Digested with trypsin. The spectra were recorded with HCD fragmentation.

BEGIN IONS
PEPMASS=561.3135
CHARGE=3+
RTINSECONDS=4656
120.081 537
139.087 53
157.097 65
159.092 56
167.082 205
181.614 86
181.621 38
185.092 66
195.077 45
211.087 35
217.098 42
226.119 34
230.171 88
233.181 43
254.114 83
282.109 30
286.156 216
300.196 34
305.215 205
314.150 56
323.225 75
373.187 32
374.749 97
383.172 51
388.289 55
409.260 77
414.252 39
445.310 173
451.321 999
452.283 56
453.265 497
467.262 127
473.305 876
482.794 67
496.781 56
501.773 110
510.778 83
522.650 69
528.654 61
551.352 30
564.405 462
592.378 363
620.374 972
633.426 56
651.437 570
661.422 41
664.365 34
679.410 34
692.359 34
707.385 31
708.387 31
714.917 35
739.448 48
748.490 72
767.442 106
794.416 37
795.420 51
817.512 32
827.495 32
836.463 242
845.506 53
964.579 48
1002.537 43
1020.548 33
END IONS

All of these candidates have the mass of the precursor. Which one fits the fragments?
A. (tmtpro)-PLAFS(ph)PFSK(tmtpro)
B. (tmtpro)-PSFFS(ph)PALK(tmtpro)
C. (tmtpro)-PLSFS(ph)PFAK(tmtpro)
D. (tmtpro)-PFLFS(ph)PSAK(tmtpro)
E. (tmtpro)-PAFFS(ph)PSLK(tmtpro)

(tmtpro)-PAFFS(ph)PSLK(tmtpro), listed as E.

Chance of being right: 99%
Labelled peaks: {"y1": 451.321, "y2": 564.405, "y3": 651.437, "y4": 748.490, "y4²⁺": 374.749, "b2": 473.305, "b3": 620.374, "b4": 767.442, "y3-H2O": 633.426, "y5-H3PO4": 817.512, "y5-H3PO4²⁺": 409.260, "y6-H3PO4": 964.579, "y6-H3PO4²⁺": 482.794, "b5-H3PO4": 836.463, "b7-H3PO4": 1020.548, "a2": 445.310, "a3": 592.378, "a4": 739.448, "precursor-H3PO4³⁺": 528.654, "int. PS-CO": 157.097, "int. PS-H2O": 167.082, "int. PS": 185.092, "immonium F": 120.081, "intact tag": 305.215}